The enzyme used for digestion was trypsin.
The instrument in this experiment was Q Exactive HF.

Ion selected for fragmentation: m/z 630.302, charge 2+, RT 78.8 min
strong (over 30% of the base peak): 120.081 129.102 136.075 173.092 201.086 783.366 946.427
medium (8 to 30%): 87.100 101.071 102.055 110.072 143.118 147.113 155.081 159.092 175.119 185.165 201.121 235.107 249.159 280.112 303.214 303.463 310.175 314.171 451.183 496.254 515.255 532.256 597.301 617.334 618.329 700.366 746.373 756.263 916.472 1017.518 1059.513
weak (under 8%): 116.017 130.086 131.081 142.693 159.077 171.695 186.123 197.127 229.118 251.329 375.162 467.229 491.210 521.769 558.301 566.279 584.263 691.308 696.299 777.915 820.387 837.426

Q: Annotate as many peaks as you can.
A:
| m/z | ion |
|---|---|
| 102.055 | E immonium |
| 129.102 | y(1)-H2O |
| 130.086 | y(1)-NH3 |
| 136.075 | Y immonium |
| 147.113 | y(1) |
| 159.092 | W immonium |
| 173.092 | a(2) |
| 201.086 | b(2) |
| 310.175 | y(2) |
| 314.171 | b(3) |
| 451.183 | internal YGET |
| 496.254 | y(3) |
| 597.301 | y(4) |
| 783.366 | y(6) |
| 946.427 | y(7) |
| 1059.513 | y(8) |

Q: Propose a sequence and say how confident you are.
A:
1. AEIYGETWYK - almost certain